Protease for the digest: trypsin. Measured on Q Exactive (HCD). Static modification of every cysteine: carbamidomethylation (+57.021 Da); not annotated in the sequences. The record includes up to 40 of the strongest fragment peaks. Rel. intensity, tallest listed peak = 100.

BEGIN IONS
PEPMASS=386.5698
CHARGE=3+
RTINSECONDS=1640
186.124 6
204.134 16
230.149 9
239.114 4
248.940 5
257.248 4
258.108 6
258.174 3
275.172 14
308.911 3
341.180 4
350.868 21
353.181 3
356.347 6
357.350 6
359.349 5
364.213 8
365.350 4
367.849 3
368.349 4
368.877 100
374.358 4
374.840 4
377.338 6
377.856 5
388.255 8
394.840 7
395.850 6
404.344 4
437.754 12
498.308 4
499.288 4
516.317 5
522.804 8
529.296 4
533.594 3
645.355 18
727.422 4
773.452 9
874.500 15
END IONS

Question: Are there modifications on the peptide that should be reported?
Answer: No, none to report.

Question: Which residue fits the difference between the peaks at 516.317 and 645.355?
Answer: Peak-to-peak difference 129.038; matches glutamate (E), residue mass 129.043.

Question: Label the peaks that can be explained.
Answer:
| m/z | ion |
|---|---|
| 204.134 | y2+ |
| 275.172 | y3+ |
| 388.255 | y4+ |
| 516.317 | y5+ |
| 645.355 | y6+ |
| 773.452 | y7+ |
| 874.500 | y8+ |
| 437.754 | y8++ |
| 522.804 | y10++ |
| 186.124 | y2-H2O+ |
| 499.288 | y5-NH3+ |

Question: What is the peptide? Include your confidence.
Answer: LGITKEQLAGK, probability 99%